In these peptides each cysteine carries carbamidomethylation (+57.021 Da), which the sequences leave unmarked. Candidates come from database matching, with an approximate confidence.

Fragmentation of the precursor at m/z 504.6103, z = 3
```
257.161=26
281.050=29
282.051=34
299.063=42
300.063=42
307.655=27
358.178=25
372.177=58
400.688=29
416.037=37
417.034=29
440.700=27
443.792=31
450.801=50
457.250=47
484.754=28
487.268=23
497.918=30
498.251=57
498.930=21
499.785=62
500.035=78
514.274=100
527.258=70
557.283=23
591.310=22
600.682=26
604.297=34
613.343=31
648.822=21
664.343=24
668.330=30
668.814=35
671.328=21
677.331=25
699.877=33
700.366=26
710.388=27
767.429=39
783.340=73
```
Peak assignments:
| m/z | ion |
|---|---|
| 498.93 | parent-NH3^3+ |
| 664.34 | y6 |
| 699.88 | y13^2+ |
Proposed peptide: LNKVHGAQESVTTK 0.50
Neutral mass: 1510.809 Da

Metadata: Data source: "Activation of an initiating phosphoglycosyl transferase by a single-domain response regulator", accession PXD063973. Biological source: Myxococcus xanthus DK 1622. Recorded for this sample: strain: DK1622 background; material: cells. The proteins had been digested by trypsin. Acquired on Orbitrap Exploris 480 with HCD.